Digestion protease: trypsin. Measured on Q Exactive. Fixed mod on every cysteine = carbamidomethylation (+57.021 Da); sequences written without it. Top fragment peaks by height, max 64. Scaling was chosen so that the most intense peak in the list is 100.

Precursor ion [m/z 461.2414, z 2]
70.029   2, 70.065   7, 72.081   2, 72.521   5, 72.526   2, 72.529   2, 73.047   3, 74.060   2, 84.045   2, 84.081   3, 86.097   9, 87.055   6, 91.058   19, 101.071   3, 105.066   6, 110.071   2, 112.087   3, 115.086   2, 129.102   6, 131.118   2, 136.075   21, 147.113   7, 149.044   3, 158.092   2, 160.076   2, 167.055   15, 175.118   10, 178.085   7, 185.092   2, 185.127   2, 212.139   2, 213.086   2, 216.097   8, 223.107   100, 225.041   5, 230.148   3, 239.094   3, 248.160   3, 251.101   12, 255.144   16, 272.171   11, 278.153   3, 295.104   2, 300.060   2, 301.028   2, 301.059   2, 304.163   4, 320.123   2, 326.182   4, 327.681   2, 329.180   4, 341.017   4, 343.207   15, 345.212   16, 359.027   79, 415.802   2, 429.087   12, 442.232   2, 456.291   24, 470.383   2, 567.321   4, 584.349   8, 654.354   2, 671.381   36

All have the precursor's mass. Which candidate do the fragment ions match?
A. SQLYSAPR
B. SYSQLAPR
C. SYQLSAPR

Candidate B. Matching the b and y ions to the spectrum gives 5 for A, 7 for B and 5 for C.

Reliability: confident
Assigned peaks: 175.12 [y1], 272.17 [y2], 343.21 [y3], 456.29 [y4], 584.35 [y5], 671.38 [y6], 251.10 [b2], 158.09 [y1-NH3], 255.14 [y2-NH3], 326.18 [y3-NH3], 567.32 [y5-NH3], 654.35 [y6-NH3], 327.68 [y6-NH3 2+], 320.12 [b3-H2O], 223.11 [a2], 185.13 [internal LA], 216.10 [internal SQ], 329.18 [internal SQL], 70.07 [immonium P], 84.05 [immonium Q-NH3], 86.10 [immonium L/I], 101.07 [immonium Q], 112.09 [immonium R-NH3], 136.08 [immonium Y]